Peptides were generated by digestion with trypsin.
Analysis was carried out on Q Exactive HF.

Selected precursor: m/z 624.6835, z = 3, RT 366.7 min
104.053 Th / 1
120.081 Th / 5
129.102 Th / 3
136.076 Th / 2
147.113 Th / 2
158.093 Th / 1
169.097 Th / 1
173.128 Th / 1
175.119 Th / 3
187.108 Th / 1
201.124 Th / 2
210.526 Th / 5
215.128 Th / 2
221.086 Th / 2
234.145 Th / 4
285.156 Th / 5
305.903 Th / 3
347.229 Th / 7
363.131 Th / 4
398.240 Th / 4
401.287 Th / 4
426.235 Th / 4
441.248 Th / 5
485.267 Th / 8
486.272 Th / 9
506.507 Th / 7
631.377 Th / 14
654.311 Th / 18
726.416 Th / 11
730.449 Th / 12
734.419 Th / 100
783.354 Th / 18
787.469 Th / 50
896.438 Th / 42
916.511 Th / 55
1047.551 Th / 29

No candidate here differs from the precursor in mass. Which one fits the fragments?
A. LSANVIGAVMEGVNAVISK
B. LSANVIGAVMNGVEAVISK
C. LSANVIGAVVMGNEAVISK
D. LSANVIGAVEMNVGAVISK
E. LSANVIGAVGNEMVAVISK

A - LSANVIGAVMEGVNAVISK.

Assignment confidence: 99%
Assignments:
147.113  y1
234.145  y2
347.229  y3
631.377  y6
730.449  y7
787.469  y8
916.511  y9
1047.551  y10
201.124  b2
726.416  b8
129.102  y1-H2O
173.128  a2
285.156  int. ANV
398.240  int. ANVI
104.053  imm(M)